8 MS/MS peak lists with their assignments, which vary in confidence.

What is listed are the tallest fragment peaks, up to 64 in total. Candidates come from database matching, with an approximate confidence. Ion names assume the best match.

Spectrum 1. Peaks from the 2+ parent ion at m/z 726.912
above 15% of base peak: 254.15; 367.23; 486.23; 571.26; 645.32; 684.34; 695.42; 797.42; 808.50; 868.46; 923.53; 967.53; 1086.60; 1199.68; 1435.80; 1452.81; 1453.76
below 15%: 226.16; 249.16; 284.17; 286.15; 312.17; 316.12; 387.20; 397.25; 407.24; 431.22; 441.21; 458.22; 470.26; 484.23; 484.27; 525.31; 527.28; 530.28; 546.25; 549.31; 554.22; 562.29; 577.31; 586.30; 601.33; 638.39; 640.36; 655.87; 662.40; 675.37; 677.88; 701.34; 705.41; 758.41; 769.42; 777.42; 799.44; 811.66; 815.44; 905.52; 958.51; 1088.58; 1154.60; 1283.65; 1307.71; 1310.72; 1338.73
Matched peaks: y2 +HK at 284.17, y3 +I at 397.25, y4 +Q at 525.31, y5 +L at 638.39, y6 +G at 695.42, y7 +L at 808.50, y8 +D at 923.53, y9 +Y at 1086.60, y10 +L at 1199.68, b2 +[Delta:H(2)C(2)]-VQ at 254.15, b3 +L at 367.23, b5 +YD at 645.32, b6 +L at 758.41, y8-18 at 905.52, b7-18 at 797.42, a2 at 226.16, precursor at 1452.81
Matches:
1. [Delta:H(2)C(2)]-VQLYDLGLQIHK [85%]
Modifications: an acetaldehyde adduct on the N-terminus
From protein: Lipopolysaccharide-binding protein (LBP, P18428)
Residues: 456-467
Stretches of unproven order: V1-Q2, H11-K12

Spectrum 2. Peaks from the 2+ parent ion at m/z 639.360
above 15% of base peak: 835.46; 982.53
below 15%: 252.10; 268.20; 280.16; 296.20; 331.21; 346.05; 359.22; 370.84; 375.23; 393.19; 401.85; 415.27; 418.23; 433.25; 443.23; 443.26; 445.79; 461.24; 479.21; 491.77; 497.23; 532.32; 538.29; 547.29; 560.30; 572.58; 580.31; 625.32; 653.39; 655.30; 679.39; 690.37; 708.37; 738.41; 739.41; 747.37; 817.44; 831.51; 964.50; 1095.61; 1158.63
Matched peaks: y3 +VEK at 375.23, y4 +Y at 538.29, y5 +S at 625.32, y6 +I at 738.41, y7 +P at 835.46, y7^2 at 418.23, y8 +F at 982.53, y8^2 at 491.77, y9 +I at 1095.61, b3 +[Delta:H(2)C(2)]-VGI at 296.20, b4 +F at 443.26, b6 +PI at 653.39, y7-18 at 817.44, y8-18 at 964.50, a3 at 268.20, a4 at 415.27, int(PISY) at 461.24
Matches:
1. [Delta:H(2)C(2)]-VGIFPISYVEK [85%]
Modifications: an acetaldehyde adduct on the N-terminus
From protein: Sorbin and SH3 domain-containing protein 2 (SORBS2, O94875)
Residues: 909-919
Stretches of unproven order: V1-G2, V9-K11

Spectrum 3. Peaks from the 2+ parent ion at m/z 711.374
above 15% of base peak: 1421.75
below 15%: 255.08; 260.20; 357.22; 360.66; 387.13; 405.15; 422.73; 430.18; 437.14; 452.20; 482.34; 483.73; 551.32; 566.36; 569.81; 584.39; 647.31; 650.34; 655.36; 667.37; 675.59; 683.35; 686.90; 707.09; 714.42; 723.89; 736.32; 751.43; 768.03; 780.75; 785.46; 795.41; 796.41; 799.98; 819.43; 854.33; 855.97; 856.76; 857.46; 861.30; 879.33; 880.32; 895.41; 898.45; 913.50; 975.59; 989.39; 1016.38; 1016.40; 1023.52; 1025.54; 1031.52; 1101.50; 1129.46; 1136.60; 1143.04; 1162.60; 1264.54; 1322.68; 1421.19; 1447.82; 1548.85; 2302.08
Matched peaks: y2 +LK at 260.20, y7 at 795.41, y9 +EV at 1023.52, y10 +L at 1136.60, y11 +W at 1322.68, b9 at 1031.52, precursor at 1421.75
Matches:
1. VWLEVEPVGMLK and a sodium ion in place of a proton (+21.982 Da), position not fixed by the fragments [40%]

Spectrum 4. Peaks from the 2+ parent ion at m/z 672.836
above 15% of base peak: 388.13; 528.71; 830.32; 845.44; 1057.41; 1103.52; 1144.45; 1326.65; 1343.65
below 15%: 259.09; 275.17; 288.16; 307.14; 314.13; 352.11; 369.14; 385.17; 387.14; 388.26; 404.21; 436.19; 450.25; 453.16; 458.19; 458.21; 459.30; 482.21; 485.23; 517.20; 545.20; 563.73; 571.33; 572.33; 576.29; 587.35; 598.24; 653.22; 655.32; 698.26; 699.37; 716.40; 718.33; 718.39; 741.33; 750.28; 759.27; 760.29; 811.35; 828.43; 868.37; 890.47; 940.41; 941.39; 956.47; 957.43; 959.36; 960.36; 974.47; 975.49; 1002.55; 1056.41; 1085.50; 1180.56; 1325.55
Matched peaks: y2 +QK at 275.17, y3 +L at 388.26, y4 +A at 459.30, y5 +Q at 587.35, y6 +Q[Deamidated] at 716.40, y7 +E at 845.44, y8 +E at 974.47, y9 +E at 1103.52, y6-17 at 699.37, y8-18 at 956.47, b7-18 at 868.37, b10-18 at 1180.56
Matches:
1. QLEEEQ[Deamidated]QALQK [80%]
2. QLEEEQQ[Deamidated]ALQK [20%]
Too few site-determining ions to place the modification firmly.
From protein: Tropomyosin beta chain (TPM2, P07951)
Residues: 38-48

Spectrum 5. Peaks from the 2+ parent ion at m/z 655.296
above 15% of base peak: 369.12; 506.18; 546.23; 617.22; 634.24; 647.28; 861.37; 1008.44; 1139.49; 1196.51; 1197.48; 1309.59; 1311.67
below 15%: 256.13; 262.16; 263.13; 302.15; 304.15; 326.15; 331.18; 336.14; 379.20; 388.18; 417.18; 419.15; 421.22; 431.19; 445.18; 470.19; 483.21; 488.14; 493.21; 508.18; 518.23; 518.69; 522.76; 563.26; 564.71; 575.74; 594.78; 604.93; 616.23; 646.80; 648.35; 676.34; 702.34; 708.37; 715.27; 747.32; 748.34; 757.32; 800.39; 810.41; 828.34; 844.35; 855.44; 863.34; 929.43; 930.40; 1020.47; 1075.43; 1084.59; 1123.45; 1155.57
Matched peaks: y2 +C[Cysteinyl]K at 369.12, y3 +H at 506.18, y4 +Q at 634.24, y5 +I at 747.32, y6 +N at 861.37, y6^2 at 431.19, y7 +F at 1008.44, y8 +M at 1139.49, y9 +G at 1196.51, b3 +LGM at 302.15, b5 +FN at 563.26, b6 +I at 676.34, y4-18 at 616.23, y4-17 at 617.22, y6-17 at 844.35, b5-17 at 546.23, a6 at 648.35, precursor at 1309.59, int(GMF) at 336.14, int(IQH) at 379.20, int(QHC[Cysteinyl]) at 488.14
Matches:
1. LGMFNIQHC[Cysteinyl]K [85%]
Modifications: cysteinylation on C9
From protein: Alpha-1-antitrypsin (SERPINA1, P01009)
Residues: 248-257
Stretches of unproven order: C9-K10

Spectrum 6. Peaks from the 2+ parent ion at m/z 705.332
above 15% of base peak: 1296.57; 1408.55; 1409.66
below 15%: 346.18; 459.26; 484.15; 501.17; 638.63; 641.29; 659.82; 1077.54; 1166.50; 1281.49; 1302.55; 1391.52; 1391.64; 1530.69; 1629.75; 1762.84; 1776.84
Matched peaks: y11 at 1296.57, b10 at 1166.50, precursor at 1409.66
Matches:
1. LPEC[Carbamidomethyl]EAVC[Carbamidomethyl]GKPK plus a sodium ion in place of a proton (+21.982 Da), site not determined [40%]

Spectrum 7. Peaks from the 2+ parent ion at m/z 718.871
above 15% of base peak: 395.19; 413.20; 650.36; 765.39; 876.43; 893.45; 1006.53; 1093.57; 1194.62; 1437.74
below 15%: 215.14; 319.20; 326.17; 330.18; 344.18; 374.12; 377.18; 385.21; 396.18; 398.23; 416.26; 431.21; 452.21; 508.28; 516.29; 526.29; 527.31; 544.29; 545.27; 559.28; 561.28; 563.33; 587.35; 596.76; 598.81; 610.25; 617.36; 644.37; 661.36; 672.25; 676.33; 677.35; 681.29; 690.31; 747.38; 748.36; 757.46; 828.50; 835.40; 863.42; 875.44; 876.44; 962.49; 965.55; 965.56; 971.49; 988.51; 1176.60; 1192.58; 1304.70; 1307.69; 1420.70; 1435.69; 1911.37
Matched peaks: y3 +QLR at 416.26, y4 +F at 563.33, y5 +S at 650.36, y6 +N[Deamidated] at 765.39, y7 +Q at 893.45, y8 +L at 1006.53, y9 +S at 1093.57, y10 +T at 1194.62, y11 +I at 1307.69, b3 +EIT at 344.18, b4 +S at 431.21, b5 +L at 544.29, y6-18 at 747.38, y6-17 at 748.36, y7-18 at 875.44, y7-17 at 876.43, y8-18 at 988.51, y10-18 at 1176.60, b3-18 at 326.17, b4-18 at 413.20, b5-18 at 526.29, a2 at 215.14
Matches:
1. EITSLQN[Deamidated]SFQLR [99%]
Modifications: deamidation on N7
From protein: Sarcolemmal membrane-associated protein (SLMAP, Q14BN4)
Residues: 629-640
Stretches of unproven order: Q10-R12

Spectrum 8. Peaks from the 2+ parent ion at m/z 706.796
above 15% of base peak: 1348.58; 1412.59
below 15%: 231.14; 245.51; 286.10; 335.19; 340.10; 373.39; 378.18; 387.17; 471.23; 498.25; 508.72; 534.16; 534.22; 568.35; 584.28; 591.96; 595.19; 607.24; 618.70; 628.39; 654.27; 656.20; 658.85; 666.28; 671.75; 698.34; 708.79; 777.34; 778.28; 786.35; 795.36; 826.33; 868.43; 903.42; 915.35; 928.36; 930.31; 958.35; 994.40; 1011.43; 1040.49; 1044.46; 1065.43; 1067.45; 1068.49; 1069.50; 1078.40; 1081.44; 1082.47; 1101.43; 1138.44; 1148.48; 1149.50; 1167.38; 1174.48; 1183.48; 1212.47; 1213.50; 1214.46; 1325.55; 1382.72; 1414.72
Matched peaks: y3 +STK at 335.19, y4 +Y at 498.25, y8 at 994.40, y9 +A at 1065.43, y10 +M[Oxidation] at 1212.47, y11 +L at 1325.55, b8 at 915.35, b9 +Y at 1078.40, y11-18^2 at 654.27, b10-64 at 1101.43, precursor at 1412.59
Matches:
1. SLM[Oxidation]ASEEEYSTK, carrying a sodium ion in place of a proton (+21.982 Da) at an undetermined site [40%]

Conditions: Source species: Homo sapiens. For digestion, trypsin was used. Data acquired on timsTOF Pro. The software merged each recognised isotope cluster into one peak at charge 1.